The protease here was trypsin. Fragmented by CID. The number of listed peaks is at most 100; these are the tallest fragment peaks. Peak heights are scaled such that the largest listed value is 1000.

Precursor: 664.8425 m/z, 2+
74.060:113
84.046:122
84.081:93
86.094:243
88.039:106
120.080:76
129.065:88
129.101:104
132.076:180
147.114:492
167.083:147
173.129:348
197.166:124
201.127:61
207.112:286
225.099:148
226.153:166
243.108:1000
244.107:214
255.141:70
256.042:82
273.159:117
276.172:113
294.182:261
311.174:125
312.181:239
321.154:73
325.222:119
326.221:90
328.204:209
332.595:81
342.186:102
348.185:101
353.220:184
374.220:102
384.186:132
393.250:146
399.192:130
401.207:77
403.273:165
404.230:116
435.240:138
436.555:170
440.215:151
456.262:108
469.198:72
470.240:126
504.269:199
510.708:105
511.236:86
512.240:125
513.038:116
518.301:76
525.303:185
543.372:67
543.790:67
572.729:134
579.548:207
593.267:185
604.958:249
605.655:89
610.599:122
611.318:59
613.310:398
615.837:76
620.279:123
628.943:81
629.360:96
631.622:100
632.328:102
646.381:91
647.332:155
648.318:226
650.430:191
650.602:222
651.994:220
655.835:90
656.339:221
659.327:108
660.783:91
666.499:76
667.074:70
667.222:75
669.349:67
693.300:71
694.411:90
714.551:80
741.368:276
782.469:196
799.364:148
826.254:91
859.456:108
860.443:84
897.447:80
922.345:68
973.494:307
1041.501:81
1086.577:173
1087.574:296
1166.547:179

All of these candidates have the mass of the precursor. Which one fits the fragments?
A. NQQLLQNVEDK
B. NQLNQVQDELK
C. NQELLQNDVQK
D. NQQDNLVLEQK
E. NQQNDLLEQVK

Option B.

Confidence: very strong, 99%
Assigned peaks: 84.046 = immonium E-H2O, 84.081 = immonium K-NH3, 86.094 = immonium L/I, 88.039 = immonium D, 147.114 = y1, 225.099 = b2-H2O, 243.108 = b2, 328.204 = a3, 470.240 = b4, 504.269 = y4, 543.790 = y9^2, 632.328 = y5, 655.835 = precursor-H2O^2, 656.339 = precursor-NH3^2, 859.456 = y7, 973.494 = y8, 1086.577 = y9